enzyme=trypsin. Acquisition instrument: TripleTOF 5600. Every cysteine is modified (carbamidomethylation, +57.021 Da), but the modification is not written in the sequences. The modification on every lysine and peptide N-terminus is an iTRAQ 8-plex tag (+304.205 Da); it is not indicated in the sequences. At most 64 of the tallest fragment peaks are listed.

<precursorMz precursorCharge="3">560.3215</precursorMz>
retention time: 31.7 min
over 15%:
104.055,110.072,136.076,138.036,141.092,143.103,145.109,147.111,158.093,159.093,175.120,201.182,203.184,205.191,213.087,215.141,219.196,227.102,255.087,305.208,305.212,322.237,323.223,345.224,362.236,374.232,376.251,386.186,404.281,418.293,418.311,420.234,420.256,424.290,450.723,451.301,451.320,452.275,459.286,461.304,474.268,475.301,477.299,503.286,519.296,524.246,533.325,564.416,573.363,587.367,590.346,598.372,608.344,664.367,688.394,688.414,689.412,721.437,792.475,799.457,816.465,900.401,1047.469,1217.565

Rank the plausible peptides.
ATMLAAQTIELGR
Match probability: 0.99
Also possible: none

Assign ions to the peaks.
[(104.055, "immonium M"), (158.093, "y1-17"), (175.120, "y1"), (305.212, "intact tag"), (345.224, "y3"), (376.251, "b1"), (459.286, "b2-18"), (474.268, "y4"), (477.299, "b2"), (608.344, "b3"), (688.394, "y6"), (792.475, "b5"), (816.465, "y7")]

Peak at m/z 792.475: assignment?
m/z 792.475 is labelled b5, which refers to the first 5 residues (ATMLA), charge 1+.

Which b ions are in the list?
b1, b2, b3 and b5.

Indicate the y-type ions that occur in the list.
y1, y3, y4, y6 and y7.